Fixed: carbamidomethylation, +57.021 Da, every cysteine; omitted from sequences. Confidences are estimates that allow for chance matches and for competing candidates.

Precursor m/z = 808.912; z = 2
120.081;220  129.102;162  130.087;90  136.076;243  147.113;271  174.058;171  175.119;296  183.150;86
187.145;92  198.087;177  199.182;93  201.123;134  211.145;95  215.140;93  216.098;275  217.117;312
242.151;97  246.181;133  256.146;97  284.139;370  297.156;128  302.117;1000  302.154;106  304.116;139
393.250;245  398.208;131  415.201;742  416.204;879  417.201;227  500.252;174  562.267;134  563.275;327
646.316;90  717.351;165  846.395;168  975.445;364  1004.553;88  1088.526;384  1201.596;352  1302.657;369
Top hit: NTVTLLEEALDQDR, probability 99%
Elemental formula: C67H113N19O27; Matched intensity: 30%; Bonds covered: 9 of 13; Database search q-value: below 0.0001; Source protein: Arf-GAP with SH3 domain, ANK repeat and PH domain-containing protein 1 (ASAP1, Q9ULH1); Taxon: Homo sapiens; Order not fixed by the main ion series: N1-T2, L10-D13
Marked peaks: 175.119: y1, 646.316: y5, 717.351: y6, 846.395: y7, 975.445: y8, 1088.526: y9, 1201.596: y10, 1302.657: y11, 216.098: b2, 198.087: b2-H2O, 297.156: b3-H2O, 398.208: b4-H2O

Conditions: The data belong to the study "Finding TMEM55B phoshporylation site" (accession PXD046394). Taxonomy: Homo sapiens. Conditions of this sample: strain: U2OS; material: cells; genotype: TMEM55B wild type-GFP expression (adenovirus); treatment: sodium arsenite; dose: 300 µM; time: 2 h; extract: GFP pull-down, gel band, chymotrypsin digest. The peptide ions were fragmented by HCD; the mass spectrometer was Orbitrap Fusion Lumos.